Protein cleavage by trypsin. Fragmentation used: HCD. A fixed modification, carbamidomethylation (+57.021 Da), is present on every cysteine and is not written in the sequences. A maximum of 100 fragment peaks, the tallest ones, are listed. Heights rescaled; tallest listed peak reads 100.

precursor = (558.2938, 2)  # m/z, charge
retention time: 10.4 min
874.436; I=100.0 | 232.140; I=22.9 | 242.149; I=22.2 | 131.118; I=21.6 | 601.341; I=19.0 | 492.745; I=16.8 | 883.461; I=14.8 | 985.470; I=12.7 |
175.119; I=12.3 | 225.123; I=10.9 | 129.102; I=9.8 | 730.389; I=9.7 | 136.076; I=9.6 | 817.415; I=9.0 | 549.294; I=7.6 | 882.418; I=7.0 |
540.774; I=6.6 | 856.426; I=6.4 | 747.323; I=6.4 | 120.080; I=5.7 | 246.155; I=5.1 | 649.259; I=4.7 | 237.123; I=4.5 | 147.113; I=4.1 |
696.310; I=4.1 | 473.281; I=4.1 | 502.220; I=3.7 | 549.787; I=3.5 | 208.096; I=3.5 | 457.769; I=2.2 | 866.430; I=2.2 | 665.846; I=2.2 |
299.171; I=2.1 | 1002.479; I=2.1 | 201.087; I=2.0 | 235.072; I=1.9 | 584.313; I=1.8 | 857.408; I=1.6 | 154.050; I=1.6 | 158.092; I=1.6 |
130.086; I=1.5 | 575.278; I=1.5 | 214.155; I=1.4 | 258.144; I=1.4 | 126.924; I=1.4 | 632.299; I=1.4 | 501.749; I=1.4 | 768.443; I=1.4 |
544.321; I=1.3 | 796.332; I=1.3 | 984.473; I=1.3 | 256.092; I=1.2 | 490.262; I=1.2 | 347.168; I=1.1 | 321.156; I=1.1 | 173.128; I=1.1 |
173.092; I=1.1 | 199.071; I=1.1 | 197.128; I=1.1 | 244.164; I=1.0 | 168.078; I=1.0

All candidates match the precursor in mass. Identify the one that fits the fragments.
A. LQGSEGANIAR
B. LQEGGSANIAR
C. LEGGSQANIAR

A fits best.

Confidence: 99%
Peak annotations: y1-NH3 = 158.092; y1 = 175.119; a2 = 214.155; b2-NH3 = 225.123; b2 = 242.149; y2 = 246.155; b3 = 299.171; y4 = 473.281; y10-H2O 2+ = 492.745; y10 2+ = 501.749; y5 = 544.321; y6-NH3 = 584.313; y6 = 601.341; y7 = 730.389; y8 = 817.415; y9-H2O = 856.426; y9-NH3 = 857.408; y9 = 874.436; y10-NH3 = 985.470